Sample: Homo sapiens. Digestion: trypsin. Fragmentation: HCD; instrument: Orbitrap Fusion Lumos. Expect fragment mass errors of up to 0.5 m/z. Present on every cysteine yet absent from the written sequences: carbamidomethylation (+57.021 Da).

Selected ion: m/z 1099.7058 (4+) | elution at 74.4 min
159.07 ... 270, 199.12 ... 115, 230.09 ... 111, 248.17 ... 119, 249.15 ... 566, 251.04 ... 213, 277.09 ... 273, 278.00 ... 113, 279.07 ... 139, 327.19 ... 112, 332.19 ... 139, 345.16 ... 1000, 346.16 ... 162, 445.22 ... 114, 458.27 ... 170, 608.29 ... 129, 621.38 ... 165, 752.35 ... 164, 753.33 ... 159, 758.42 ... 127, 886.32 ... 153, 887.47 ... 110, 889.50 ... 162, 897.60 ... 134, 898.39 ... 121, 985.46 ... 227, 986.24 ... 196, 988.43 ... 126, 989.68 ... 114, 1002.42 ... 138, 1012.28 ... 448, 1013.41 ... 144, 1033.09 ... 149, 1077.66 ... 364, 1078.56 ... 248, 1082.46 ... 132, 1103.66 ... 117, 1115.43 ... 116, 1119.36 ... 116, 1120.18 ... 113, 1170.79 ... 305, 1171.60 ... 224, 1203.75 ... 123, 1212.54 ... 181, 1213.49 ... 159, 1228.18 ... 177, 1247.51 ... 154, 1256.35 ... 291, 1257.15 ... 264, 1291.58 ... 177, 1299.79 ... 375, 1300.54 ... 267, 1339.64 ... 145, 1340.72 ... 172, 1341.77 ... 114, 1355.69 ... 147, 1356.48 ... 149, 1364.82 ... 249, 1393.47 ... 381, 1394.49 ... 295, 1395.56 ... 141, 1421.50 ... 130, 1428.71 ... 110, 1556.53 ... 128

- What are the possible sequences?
  LYSEDYDDNYDYLESGNWMNDYDSTSHDVHMYLPTK
Confidence in the match: 0.99
Runners-up: none close

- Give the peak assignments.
  248.17 y_2+ | 345.16 y_3+ | 458.27 y_4+ | 621.38 y_5+ | 752.35 y_6+ | 889.50 y_7+ | 445.22 y_7++ | 988.43 y_8+ | 1103.66 y_9+ | 1428.71 y_12+ | 758.42 y_13++ | 897.60 y_15++ | 1012.28 y_17++ | 1077.66 y_18++ | 1256.35 y_21++ | 1299.79 y_22++ | 277.09 b_2+ | 608.29 b_5+ | 886.32 b_7+ | 1115.43 b_9+ | 1393.47 b_11+ | 1556.53 b_12+ | 327.19 y_3-H2O+ | 249.15 a_2+ | 230.09 y_2-H2O+ or y_4++ | 1170.79 y_19++ or y_29+++ | 159.07 W immonium | 887.47 b_7+ M+1 | 1394.49 b_11+ M+1

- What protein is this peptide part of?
  Isoform 3 of Phosphorylase b kinase regulatory subunit alpha, skeletal muscle isoform (PHKA1, P46020-3), residues 627 to 662.